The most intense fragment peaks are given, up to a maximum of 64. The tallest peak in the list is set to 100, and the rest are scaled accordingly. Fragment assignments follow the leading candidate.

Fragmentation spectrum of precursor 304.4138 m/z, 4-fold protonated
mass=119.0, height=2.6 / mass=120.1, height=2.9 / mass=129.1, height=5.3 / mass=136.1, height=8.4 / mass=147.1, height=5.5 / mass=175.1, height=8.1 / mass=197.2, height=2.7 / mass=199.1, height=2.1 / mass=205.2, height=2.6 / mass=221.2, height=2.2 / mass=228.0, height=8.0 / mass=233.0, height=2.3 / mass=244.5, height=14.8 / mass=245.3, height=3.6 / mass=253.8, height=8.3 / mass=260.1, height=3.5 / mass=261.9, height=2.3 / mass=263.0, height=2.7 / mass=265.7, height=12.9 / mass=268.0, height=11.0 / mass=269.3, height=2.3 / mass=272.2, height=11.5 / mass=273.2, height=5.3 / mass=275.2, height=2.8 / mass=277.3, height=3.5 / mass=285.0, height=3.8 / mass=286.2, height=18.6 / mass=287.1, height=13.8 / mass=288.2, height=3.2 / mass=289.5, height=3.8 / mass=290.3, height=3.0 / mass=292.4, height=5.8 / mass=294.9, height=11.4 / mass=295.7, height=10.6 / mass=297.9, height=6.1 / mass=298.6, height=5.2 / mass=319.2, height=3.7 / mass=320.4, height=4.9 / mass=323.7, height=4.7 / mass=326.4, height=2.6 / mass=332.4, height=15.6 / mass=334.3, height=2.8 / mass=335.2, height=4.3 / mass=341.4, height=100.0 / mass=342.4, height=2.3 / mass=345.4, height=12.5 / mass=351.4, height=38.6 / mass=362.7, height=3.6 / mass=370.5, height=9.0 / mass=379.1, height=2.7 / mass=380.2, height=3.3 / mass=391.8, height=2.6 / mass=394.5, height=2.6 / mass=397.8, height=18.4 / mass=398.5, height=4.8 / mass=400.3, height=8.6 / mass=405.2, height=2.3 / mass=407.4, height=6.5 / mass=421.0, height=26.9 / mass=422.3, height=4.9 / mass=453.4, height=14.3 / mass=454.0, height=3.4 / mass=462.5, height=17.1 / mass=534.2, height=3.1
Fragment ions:
120.1: imm. F
136.1: imm. Y
147.1: y1
221.2: b2
228.0: y5^3+
260.1: y2
265.7: y6^3+
268.0: b5^2+ or y4^2+
341.4: y5^2+ or b6^2+
351.4: y9^3+
397.8: y6^2+
421.0: b4
462.5: y7^2+
Sequence: YGAEIFHHLK, firm
Precursor error: +1.4 ppm
Bonds covered: 7 of 9
Measured neutral mass: 1213.626 Da
Order not shown by the fragments: F6-H8

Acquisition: Organisms in this study: Bathymodiolus thermophilus and Bathymodiolus azoricus. Conditions of this sample: material: gill tissue. Digestion of the proteins employed trypsin. Fragment masses are of low resolution, good to about 0.5 m/z.